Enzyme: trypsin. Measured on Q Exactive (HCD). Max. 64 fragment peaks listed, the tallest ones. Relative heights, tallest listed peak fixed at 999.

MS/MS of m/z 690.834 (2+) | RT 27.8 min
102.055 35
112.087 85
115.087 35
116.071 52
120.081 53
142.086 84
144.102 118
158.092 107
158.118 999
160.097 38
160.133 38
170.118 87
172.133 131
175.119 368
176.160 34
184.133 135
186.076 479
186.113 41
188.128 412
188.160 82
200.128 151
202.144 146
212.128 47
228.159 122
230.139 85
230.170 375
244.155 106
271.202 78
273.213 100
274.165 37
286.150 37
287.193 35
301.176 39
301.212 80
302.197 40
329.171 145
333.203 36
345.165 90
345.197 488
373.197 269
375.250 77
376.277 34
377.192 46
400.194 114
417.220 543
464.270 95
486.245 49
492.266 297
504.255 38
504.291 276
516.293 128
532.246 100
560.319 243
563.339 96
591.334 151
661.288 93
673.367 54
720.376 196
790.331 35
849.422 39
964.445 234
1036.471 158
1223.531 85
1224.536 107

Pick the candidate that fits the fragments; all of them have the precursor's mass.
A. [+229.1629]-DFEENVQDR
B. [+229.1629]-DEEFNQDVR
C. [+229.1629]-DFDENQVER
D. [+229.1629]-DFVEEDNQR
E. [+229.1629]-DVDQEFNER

Answer: D

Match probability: 99%
Marked peaks: 417.22 (y3), 345.20 (b1), 230.17 (intact tag), 175.12 (y1), 492.27 (b2), 964.45 (b6), 720.38 (b4), 1036.47 (y8), 591.33 (b3), 400.19 (y3-NH3), 158.09 (y1-NH3), 532.25 (y4), 563.34 (a3), 464.27 (a2), 661.29 (y5), 112.09 (imm(R-NH3)), 120.08 (imm(F)), 849.42 (b5), 286.15 (y2-NH3), 102.06 (imm(E)), 790.33 (y6)